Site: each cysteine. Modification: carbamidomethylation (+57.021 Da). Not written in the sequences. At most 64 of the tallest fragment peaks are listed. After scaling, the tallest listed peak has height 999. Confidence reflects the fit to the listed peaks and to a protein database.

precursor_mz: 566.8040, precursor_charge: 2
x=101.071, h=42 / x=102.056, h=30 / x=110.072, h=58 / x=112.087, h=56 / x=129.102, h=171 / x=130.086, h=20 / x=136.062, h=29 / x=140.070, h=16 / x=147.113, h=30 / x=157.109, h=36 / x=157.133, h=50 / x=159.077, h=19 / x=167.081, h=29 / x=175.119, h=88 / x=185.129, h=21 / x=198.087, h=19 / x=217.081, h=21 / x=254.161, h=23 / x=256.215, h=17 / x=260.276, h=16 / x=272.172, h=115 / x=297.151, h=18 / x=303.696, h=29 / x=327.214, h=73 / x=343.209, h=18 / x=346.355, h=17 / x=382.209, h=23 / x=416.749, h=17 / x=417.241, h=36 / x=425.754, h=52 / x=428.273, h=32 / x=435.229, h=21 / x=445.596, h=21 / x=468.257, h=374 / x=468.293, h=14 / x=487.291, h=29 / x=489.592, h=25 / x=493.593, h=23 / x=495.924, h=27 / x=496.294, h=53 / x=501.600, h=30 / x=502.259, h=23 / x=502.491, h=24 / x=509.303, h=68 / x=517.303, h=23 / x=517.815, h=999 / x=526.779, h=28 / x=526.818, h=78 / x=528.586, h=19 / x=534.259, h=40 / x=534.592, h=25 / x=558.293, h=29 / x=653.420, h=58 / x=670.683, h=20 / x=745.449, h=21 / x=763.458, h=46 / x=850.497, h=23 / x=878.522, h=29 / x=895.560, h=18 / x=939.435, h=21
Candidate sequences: no reliable match

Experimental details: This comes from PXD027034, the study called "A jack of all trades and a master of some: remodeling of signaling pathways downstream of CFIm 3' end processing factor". Species of origin: Homo sapiens. Recorded for this sample: material: cultured cells (cell line). The experiment used Q Exactive HF as its mass spectrometer.